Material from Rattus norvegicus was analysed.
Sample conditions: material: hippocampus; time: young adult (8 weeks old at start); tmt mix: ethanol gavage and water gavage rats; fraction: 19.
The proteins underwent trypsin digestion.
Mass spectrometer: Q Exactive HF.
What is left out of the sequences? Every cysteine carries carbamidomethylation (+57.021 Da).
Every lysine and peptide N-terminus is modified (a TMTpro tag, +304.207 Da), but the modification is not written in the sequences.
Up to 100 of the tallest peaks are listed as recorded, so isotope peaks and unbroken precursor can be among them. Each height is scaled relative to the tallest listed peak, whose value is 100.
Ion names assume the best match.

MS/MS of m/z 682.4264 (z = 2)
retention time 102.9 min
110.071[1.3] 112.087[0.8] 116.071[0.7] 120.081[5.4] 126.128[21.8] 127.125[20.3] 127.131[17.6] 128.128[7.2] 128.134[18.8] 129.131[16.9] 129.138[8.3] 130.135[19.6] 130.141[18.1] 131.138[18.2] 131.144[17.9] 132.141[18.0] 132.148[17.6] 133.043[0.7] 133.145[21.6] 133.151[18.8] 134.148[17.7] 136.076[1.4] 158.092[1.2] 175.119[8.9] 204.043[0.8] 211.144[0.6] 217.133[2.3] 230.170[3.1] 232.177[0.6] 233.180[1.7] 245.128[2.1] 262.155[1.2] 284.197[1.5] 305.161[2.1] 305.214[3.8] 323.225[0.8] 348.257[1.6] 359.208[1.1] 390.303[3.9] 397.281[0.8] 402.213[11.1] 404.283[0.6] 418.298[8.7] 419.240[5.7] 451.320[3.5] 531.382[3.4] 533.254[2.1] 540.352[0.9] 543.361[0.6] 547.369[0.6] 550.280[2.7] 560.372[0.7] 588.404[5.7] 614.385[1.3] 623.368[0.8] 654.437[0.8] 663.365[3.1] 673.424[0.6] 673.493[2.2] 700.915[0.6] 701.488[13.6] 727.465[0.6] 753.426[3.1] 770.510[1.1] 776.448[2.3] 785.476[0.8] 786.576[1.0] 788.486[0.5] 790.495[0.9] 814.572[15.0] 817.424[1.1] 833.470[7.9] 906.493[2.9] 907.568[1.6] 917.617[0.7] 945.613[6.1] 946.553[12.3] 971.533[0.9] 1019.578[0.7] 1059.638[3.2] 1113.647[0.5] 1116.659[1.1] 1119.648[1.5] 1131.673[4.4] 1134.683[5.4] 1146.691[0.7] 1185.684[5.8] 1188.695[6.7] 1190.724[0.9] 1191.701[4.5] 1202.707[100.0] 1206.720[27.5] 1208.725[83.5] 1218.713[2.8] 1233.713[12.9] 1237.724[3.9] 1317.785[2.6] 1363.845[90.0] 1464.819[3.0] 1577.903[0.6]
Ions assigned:
112.087 → immonium R-NH3
120.081 → immonium F
126.128 → reporter
127.125 → reporter
127.131 → reporter
128.128 → reporter
128.134 → reporter
129.131 → reporter
129.138 → reporter
130.135 → reporter
130.141 → reporter
131.138 → reporter
131.144 → reporter
132.141 → reporter
132.148 → reporter
133.145 → reporter
133.151 → reporter
134.148 → reporter
158.092 → y(1)-NH3
175.119 → y(1)
284.197 → LGL internal
305.161 → y(2)-NH3
305.214 → tag ion
390.303 → a(1)
397.281 → LGLL internal
402.213 → y(3)-NH3
418.298 → b(1)
419.240 → y(3)
531.382 → b(2)
533.254 → y(4)-NH3
550.280 → y(4)
588.404 → b(3)
663.365 → y(5)
673.424 → prec-H2O++
673.493 → a(4)
701.488 → b(4)
776.448 → y(6)
786.576 → a(5)
814.572 → b(5)
833.470 → y(7)
917.617 → a(6)
945.613 → b(6)
946.553 → y(8)
1363.845 → prec
Shortlist: {"LLGLLMPFR": "99%"}
Calculated mass: 1362.8382 Da | Bond coverage: 7 of 8 | Protein's organism: Rattus norvegicus | Neutral mass: 1362.838 Da | Order not fixed by the main ion series: P7-F8